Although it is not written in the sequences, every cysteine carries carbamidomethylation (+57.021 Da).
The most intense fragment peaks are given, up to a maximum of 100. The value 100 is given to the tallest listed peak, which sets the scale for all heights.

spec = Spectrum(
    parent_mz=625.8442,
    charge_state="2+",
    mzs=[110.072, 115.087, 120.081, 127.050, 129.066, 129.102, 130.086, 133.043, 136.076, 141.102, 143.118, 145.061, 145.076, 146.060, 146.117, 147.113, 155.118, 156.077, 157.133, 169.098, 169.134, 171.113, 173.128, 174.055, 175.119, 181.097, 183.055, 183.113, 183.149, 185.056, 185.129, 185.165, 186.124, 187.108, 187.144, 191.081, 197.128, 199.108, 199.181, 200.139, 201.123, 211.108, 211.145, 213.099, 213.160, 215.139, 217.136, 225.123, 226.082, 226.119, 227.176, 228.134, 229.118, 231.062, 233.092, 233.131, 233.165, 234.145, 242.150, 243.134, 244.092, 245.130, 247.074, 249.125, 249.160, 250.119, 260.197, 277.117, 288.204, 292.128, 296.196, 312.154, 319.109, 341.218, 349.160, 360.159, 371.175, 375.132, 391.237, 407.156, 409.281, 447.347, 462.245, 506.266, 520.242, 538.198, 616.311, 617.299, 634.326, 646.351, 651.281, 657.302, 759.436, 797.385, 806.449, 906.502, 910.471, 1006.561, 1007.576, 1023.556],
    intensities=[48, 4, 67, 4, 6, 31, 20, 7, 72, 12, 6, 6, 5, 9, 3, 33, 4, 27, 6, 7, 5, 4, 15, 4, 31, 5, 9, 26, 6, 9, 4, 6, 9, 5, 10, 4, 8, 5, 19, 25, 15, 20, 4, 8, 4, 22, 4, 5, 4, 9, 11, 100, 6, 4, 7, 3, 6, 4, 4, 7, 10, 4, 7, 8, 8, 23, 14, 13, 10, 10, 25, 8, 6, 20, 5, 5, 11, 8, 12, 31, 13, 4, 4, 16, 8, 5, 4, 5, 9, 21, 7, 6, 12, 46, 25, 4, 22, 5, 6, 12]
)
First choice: LNLLYQDMLK (confidence 0.99)
PTMs: none
Formula: C57H95N13O16S
Share of listed intensity explained: 40%
Cleavages seen: 8 of 9
Neutral mass: 1249.674 Da
Assignments:
m/z 129.102: y1-H2O+
m/z 130.086: y1-NH3+
m/z 136.076: imm Y
m/z 147.113: y1+
m/z 200.139: a2+
m/z 211.108: b2-NH3+
m/z 228.134: b2+
m/z 260.197: y2+
m/z 341.218: b3+
m/z 360.159: int(DML)
m/z 375.132: int(QDM)
m/z 391.237: y3+
m/z 407.156: int(YQD)
m/z 506.266: y4+
m/z 520.242: int(LYQD)
m/z 538.198: int(YQDM)
m/z 616.311: y5-H2O+
m/z 617.299: y5-NH3+
m/z 634.326: y5+
m/z 797.385: y6+
m/z 910.471: y7+
m/z 1023.556: y8+

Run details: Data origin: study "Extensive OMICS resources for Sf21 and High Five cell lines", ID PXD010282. Species listed for the study: Spodoptera frugiperda and Trichoplusia ni. Sample conditions: strain: Sf21; material: cells; extract: tryptic peptides, high pH reversed-phase prefractionated; method: MaxQuant Andromeda peak list, HCD FTMS. Protease: trypsin. Charge deconvolution was applied to those fragments whose charge was readable.